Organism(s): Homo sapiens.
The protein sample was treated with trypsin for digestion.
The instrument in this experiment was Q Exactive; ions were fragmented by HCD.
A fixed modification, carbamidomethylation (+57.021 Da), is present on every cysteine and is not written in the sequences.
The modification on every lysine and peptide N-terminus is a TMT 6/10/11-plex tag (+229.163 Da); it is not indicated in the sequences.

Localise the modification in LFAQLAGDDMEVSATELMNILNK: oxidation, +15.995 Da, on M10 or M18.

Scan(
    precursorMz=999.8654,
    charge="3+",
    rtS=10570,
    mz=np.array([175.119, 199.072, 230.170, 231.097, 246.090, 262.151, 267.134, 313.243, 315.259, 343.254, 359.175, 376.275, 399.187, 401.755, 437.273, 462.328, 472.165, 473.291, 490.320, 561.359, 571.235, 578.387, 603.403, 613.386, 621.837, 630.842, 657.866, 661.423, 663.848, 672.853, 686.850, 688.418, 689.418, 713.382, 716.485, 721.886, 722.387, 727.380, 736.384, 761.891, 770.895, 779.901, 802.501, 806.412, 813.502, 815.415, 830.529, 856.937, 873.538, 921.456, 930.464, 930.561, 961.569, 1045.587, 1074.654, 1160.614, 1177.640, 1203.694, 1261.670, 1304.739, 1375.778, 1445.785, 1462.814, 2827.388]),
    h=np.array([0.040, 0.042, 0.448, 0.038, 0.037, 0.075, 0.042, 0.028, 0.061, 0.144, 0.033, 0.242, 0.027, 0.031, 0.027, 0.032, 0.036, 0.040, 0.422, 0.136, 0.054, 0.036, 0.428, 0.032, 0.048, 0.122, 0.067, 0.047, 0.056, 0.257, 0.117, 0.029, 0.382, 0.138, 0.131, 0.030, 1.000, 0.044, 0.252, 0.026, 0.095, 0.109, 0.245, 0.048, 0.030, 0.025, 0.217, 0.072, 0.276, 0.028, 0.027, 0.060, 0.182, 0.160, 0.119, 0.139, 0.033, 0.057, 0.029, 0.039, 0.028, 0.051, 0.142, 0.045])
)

The modification must be on M10, not on M18, to fit y(6)+ at 961.569, y(7)+ at 1074.654 and y(11)+ at 1462.814. The site is M10: LFAQLAGDDM(ox)EVSATELMNILNK.

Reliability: confident
Assigned peaks: 230.170 is cleaved tag, 231.097 is internal-TE, 246.090 is internal-MN, 315.259 is a(1)+, 343.254 is b(1)+, 359.175 is internal-LMN, 376.275 is y(1)+, 462.328 is a(2)+, 473.291 is y(2)-NH3+, 490.320 is b(2)+, 561.359 is b(3)+, 603.403 is y(3)+, 661.423 is a(4)+, 689.418 is b(4)+, 716.485 is y(4)+, 802.501 is b(5)+, 813.502 is y(5)-NH3+, 830.529 is y(5)+, 873.538 is b(6)+, 930.561 is b(7)+, 961.569 is y(6)+, 1045.587 is b(8)+, 1074.654 is y(7)+, 1160.614 is b(9)+, 1203.694 is y(8)+, 1304.739 is y(9)+, 1375.778 is y(10)+, 1445.785 is y(11)-NH3+, 1462.814 is y(11)+